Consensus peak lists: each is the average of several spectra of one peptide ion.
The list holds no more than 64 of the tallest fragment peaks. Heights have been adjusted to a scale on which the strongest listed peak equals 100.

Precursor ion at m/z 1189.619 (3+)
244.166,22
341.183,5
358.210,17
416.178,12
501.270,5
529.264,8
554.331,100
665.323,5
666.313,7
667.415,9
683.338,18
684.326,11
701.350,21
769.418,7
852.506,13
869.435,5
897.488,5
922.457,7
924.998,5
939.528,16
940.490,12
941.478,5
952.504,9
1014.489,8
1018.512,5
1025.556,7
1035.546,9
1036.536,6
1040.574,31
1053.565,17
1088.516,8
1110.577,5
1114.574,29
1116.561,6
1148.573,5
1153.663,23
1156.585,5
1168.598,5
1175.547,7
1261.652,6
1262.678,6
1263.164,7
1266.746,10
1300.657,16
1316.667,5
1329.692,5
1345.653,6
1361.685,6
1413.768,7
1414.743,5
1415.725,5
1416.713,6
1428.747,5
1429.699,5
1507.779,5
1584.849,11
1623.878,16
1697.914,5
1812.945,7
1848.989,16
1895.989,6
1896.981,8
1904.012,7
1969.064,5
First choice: TIATENAPAAIGPYVQGVDLGN(+0.98)M(+15.99)IITSGQIPVNPK
Posterior probability: 0.55
Also possible: TIATENAPAAIGPYVQ(+0.98)GVDLGNM(+15.99)IITSGQIPVNPK, probability 0.35
Fragment ions (first sequence):
244.166  y2
358.210  y3
554.331  y5
667.415  y6
852.506  y8
939.528  y9
1040.574  y10
1153.663  y11
1266.746  y12
1413.768  y13
701.350  b7
869.435  b9
1053.565  b11
1110.577  b12
341.183  y3-NH3
1848.989  y18-CH4SO
1895.989  y18-NH3
683.338  b7-H2O
684.326  b7-NH3
922.457  b10-H2O
1035.546  b11-H2O
1036.536  b11-NH3
1025.556  a11
416.178  internal-ATEN
1896.981  y18-NH3 iso1

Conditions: Sample origin: Escherichia coli. Precursors were fragmented using HCD.